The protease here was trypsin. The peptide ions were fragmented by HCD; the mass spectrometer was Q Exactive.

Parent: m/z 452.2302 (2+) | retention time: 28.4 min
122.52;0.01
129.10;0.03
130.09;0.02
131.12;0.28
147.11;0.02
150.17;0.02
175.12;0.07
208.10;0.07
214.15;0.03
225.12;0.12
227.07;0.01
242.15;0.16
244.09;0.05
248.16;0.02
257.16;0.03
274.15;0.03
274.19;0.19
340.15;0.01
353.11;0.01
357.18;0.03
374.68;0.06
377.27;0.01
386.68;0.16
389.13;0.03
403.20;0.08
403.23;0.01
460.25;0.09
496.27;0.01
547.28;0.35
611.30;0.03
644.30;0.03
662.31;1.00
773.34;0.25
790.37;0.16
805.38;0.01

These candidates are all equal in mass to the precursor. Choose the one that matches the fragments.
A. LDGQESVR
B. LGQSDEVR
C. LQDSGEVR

LQDSGEVR, listed as C.

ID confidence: 0.99
Labelled peaks: 175.12 y1, 274.19 y2, 403.23 y3, 460.25 y4, 547.28 y5, 274.15 y5++, 662.31 y6, 790.37 y7, 242.15 b2, 357.18 b3, 257.16 y2-NH3, 644.30 y6-H2O, 773.34 y7-NH3, 386.68 y7-H2O++, 225.12 b2-NH3, 340.15 b3-NH3, 214.15 a2, 244.09 int. QD, 389.13 int. DSGE